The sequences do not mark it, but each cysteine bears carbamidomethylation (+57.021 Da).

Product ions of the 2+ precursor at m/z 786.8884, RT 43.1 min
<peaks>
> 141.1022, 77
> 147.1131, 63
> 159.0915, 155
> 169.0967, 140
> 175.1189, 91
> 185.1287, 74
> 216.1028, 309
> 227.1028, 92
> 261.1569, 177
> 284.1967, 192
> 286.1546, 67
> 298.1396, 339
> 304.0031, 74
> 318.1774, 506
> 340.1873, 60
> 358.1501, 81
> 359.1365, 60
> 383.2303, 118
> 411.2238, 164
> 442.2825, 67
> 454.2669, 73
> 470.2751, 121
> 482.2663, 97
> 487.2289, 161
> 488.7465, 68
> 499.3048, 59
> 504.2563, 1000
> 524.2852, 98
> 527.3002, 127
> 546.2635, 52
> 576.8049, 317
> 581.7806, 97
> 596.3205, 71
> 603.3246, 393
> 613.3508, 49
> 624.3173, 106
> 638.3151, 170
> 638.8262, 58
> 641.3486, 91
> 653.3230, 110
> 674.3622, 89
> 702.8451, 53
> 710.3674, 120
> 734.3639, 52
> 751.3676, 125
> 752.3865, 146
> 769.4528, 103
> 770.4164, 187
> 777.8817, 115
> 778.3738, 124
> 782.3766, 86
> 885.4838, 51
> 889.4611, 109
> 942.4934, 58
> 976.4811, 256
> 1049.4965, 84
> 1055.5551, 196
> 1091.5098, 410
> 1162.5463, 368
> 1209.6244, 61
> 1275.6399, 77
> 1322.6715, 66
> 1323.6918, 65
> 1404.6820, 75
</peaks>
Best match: APEIAN(+0.98)SHVEYSVR
Confidence: 0.99
Could also be: none
Chemical formula: C68H105N19O24 | Monoisotopic mass: 1571.7580 Da | Precursor error: +2.7 ppm | Intensity explained: 40% | Bonds covered: 11 of 13 | Protein: Haptoglobin (HP, Q2TBU0) | Location: 33-46 | Organism: Bos taurus | Precursor neutral mass: 1571.762 Da
Matched peaks: y9 (1091.5098); y10 (1162.5463); b3 (298.1396); y8 (976.4811); y11++ (638.3151); b4 (411.2238); y6 (752.3865); b2 (169.0967); y13++ (751.3676); prec-NH3++ (778.3738); a4 (383.2303); prec-H2O++ (777.8817); y5 (653.3230); y7 (889.4611); y4 (524.2852); b5 (482.2663); y10++ (581.7806); y1 (175.1189); b10 (1049.4965); a2 (141.1022); y11 (1275.6399); y12 (1404.6820); a5 (454.2669); y8++ (488.7465); int(PEI) (340.1873); y12++ (702.8451); y9++ (546.2635)

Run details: The sample was sourced from Bos taurus. Sample details: material: testes parenchyma. Protease used: trypsin. Instrument: Q Exactive (fragmentation by HCD).